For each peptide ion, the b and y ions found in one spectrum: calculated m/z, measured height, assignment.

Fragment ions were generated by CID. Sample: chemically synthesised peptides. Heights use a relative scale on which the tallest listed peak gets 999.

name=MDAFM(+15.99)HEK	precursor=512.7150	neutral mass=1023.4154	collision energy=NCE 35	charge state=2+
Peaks
389.681;999 = y6(2+),778.355;749 = y6,447.195;629 = y7(2+),893.382;450 = y7,247.075;400 = b2,
707.318;390 = y5,560.250;350 = y4,318.112;250 = b3,749.275;220 = b6,878.317;220 = b7,
413.214;210 = y3,465.180;210 = b4,276.155;150 = y2,612.216;60 = b5,354.163;50 = y5(2+),
439.662;40 = b7(2+),147.113;20 = y1,375.141;20 = b6(2+)
$$$$

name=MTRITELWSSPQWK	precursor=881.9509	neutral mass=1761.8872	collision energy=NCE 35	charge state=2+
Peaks
1205.598;999 = b10,1031.531;969 = y8,732.367;879 = y6,558.303;649 = y4,1430.710;619 = b12,
845.455;529 = b7,918.447;390 = y7,1118.566;380 = b9,333.192;290 = y2,645.336;240 = y5,
559.787;170 = b9(2+),1616.789;160 = b13,808.898;120 = b13(2+),1160.573;120 = y9,603.328;100 = b5,
1261.621;90 = y10,1374.705;90 = y11,715.858;80 = b12(2+),389.197;60 = b3,502.281;50 = b4,
765.907;40 = y12(2+),816.431;40 = y13(2+),461.251;30 = y3,651.829;30 = b11(2+),1302.651;30 = b11,
687.856;10 = y11(2+)
$$$$

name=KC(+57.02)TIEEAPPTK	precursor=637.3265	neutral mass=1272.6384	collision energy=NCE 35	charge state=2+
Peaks
442.266;999 = y4,1145.551;889 = y10,832.387;609 = b7,985.520;559 = y9,513.303;549 = y5,
771.388;350 = y7,761.350;300 = b6,884.472;230 = y8,573.279;180 = y10(2+),1127.540;130 = b10,
345.213;120 = y3,289.133;100 = b2,929.440;90 = b8,564.274;70 = b10(2+),503.265;60 = b4,
248.160;30 = y2,642.346;30 = y6,390.181;20 = b3,465.223;10 = b8(2+)
$$$$